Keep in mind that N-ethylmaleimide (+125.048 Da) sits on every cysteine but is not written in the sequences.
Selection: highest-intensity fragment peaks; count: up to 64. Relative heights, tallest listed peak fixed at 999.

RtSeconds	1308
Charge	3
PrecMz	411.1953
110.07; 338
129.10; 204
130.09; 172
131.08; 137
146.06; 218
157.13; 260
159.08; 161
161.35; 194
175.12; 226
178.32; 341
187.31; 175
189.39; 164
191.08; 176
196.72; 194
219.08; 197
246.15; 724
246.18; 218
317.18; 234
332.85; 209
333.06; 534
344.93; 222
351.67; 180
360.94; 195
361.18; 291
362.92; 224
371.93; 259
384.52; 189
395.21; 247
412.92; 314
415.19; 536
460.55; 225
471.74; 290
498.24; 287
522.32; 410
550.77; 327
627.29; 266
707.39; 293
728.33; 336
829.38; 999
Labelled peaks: 110.07 [imm H], 131.08 [int. SA-CO], 159.08 [int. SA], 175.12 [y1], 191.08 [a2], 219.08 [b2], 246.15 [y2], 361.18 [y3], 415.19 [y7 2+], 471.74 [y8 2+], 498.24 [y4], 550.77 [y10 2+], 627.29 [y5], 728.33 [y6], 829.38 [y7]
Likeliest peptide: MSAITTEHDAR
Confidence: 0.99
Calculated monoisotopic mass: 1230.5663 Da | Error: -1.8 ppm | Neutral mass: 1230.564 Da | Stretches of unproven order: none

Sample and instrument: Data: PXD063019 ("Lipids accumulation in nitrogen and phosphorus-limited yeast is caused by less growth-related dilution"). Species in the dataset: Yarrowia lipolytica and Rhodotorula toruloides. Enzymatic digestion was performed using trypsin. The peptide ions were fragmented by HCD.